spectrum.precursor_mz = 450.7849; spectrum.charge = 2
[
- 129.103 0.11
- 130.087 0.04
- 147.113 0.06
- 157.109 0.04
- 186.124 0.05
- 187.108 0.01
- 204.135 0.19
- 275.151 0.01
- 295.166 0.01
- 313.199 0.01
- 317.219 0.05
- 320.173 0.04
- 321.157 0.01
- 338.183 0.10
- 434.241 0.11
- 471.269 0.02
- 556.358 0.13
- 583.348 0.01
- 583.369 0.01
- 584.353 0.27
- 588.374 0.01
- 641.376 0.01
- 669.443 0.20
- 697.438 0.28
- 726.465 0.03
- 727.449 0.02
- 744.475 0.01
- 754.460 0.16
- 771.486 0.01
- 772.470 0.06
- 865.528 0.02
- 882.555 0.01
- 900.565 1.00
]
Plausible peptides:
  GVRTGIIGK (confident, 99%)
PTMs: none; Molecular formula: C39H73N13O11; Calculated mass: 899.5553 Da; Error: -0.0 ppm; Intensity explained: 85%; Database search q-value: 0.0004; Protein: N-sulphoglucosamine sulphohydrolase (SGSH, P51688); Protein positions: 115-123; Species: Homo sapiens; Neutral mass: 899.555 Da; Order not shown by the fragments: G1-V2, T4-G5
Peak identities:
a(2) 129.103
y(1)-NH3 130.087
y(1) 147.113
y(2)-H2O 186.124
y(2)-NH3 187.108
y(2) 204.135
b(3) 313.199
y(3) 317.219
b(5) 471.269
a(6) 556.358
b(6) 584.353
y(6) 588.374
a(7) 669.443
b(7) 697.438
y(7)-H2O 726.465
y(7)-NH3 727.449
y(7) 744.475
b(8) 754.460
parent 900.565

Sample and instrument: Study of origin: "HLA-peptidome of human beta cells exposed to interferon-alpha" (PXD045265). Source organism: Homo sapiens. HLA-I immunoprecipitation with W6/32 antibody, peptides eluted in 10% acetic acid, fractionated by RP-HPLC (odd/even pools), analysed on Ultimate 3000 RSLCnano with Fusion Lumos, C18 column, DDA, label-free. Experimental condition: strain: ECN90 beta-cell line; material: pancreatic beta cells; treatment: interferon-alpha; fraction: even HPLC fractions pool. The samples were not digested with a protease.